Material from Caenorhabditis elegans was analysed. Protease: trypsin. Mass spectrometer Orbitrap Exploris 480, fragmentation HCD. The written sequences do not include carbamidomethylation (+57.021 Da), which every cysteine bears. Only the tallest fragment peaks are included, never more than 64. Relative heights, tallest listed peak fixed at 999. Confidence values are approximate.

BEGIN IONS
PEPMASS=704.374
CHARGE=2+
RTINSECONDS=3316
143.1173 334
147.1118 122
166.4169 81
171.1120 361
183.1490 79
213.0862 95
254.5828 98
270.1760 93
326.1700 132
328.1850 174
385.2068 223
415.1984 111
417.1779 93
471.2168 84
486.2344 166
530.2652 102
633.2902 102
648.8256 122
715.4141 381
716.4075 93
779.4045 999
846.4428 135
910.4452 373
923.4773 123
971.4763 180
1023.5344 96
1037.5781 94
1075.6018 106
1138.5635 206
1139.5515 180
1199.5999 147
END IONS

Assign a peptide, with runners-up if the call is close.
GIVDLMPAM[Oxidation]VAFK, probability 99%

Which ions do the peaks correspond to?
y7 = 779.4045, y7-CH4SO = 715.4141, y8 = 910.4452, b2 = 171.1120, a2 = 143.1173, b4 = 385.2068, y10 = 1138.5635, int(IVD) = 328.1850, int(PAM[Oxidation]VA) = 486.2344, y1 = 147.1118, int(PAM[Oxidation]V) = 415.1984, y9 = 1023.5344, b3 = 270.1760